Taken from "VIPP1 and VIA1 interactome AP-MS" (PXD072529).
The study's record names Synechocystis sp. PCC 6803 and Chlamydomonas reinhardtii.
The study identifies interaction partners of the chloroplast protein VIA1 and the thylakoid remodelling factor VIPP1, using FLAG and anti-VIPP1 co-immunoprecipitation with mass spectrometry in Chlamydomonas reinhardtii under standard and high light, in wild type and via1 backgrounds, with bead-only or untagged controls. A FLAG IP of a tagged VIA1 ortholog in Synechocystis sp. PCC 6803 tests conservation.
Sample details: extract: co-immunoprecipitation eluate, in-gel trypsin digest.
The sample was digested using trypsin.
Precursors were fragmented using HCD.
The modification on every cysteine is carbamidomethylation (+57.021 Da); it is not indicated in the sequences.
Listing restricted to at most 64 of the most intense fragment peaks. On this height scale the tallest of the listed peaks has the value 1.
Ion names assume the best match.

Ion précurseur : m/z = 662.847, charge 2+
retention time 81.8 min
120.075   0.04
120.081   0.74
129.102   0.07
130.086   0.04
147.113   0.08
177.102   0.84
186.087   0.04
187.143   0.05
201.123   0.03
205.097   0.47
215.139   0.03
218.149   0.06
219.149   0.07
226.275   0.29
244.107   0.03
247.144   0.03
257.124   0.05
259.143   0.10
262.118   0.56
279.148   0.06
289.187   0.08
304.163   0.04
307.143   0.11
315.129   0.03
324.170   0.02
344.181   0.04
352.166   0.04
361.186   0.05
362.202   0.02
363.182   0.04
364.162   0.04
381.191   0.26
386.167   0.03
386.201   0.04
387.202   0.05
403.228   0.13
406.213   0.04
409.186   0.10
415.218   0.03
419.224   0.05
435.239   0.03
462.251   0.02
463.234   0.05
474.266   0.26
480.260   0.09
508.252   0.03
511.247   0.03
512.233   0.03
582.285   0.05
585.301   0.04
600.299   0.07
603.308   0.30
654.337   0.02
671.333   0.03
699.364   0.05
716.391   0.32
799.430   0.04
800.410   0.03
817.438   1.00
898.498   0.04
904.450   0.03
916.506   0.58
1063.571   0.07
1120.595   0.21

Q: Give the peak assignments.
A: 120.081 imm. F; 129.102 y1-H2O; 130.086 y1-NH3; 147.113 y1; 177.102 a2; 186.087 AN internal; 187.143 TL-CO internal; 201.123 y2-NH3; 205.097 b2; 215.139 TL internal; 218.149 y2; 219.149 FV-CO internal; 244.107 b3-H2O; 247.144 FV internal; 257.124 ANA internal; 262.118 b3; 289.187 y3; 304.163 GFV internal; 315.129 EAN internal; 344.181 TLE internal; 352.166 FGF internal; 381.191 a4; 386.167 EANA internal; 386.201 y4-NH3; 403.228 y4; 409.186 b4; 415.218 TLEA internal; 474.266 y5; 480.260 a5; 508.252 b5; 585.301 y6-H2O; 603.308 y6; 654.337 prec-NH3^2+; 699.364 y7-NH3; 716.391 y7; 799.430 y8-H2O; 800.410 y8-NH3; 817.438 y8; 898.498 y9-H2O; 904.450 b9-H2O; 916.506 y9; 1063.571 y10; 1120.595 y11

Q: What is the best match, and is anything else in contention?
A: GFGFVTLEANAAK [near certain]

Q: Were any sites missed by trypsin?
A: No missed cleavages.

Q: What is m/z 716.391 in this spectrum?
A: The peak at m/z 716.391 belongs to y7, i.e. the last 7 residues (LEANAAK), charge 1+.